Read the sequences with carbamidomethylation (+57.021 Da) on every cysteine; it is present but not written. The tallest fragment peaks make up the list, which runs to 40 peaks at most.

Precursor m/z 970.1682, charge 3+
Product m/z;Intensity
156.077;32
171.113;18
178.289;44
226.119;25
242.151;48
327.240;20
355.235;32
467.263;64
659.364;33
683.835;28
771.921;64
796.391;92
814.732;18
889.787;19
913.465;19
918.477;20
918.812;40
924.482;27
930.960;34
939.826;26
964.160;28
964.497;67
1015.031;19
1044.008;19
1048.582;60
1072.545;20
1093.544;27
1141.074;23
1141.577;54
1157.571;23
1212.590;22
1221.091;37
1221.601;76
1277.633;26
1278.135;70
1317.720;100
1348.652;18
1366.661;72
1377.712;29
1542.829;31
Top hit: VAALLCHDTFTHPQPTAPEVQKPTLH
Confidence: 0.99
PTMs: only the fixed ones
Formula: C130H202N36O38S
Monoisotopic mass: 2907.4701 Da
Precursor mass error: +4.3 ppm
Bonds covered: 15 of 25
Organism: Escherichia coli
Residues whose order the peaks leave open: V1-A2, T9-H12, P13-Q14, P15-A17, P18-E19, P23-L25
Peak identities: y1 (156.08); b2 (171.11); internal PQ (226.12); b3 (242.15); a4 (327.24); b4 (355.24); y4 (467.26); y12²⁺ (659.36); b12²⁺ (683.84); y14²⁺ (771.92); b14²⁺ (796.39); y23³⁺ (889.79); y24³⁺ (913.47); b17²⁺ (930.96); p-H2O³⁺ (964.16); p-H2O³⁺ isotope (964.50); y18²⁺ (1015.03); b19²⁺ (1044.01); y9 (1048.58); y19²⁺ (1072.55); b20²⁺ (1093.54); y20²⁺ (1141.07); y20²⁺ isotope (1141.58); b21²⁺ (1157.57); y21²⁺ (1221.09); y21²⁺ isotope (1221.60); y22²⁺ (1277.63); y22²⁺ isotope (1278.14); y12 (1317.72); b12-H2O (1348.65); b12 (1366.66); y14 (1542.83)

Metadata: The specimen is from Escherichia coli. Conditions of this sample: fraction: peptide SEC fraction 7. Proteins were cut into peptides with trypsin. Which instrument and fragmentation? Orbitrap Fusion Lumos and HCD.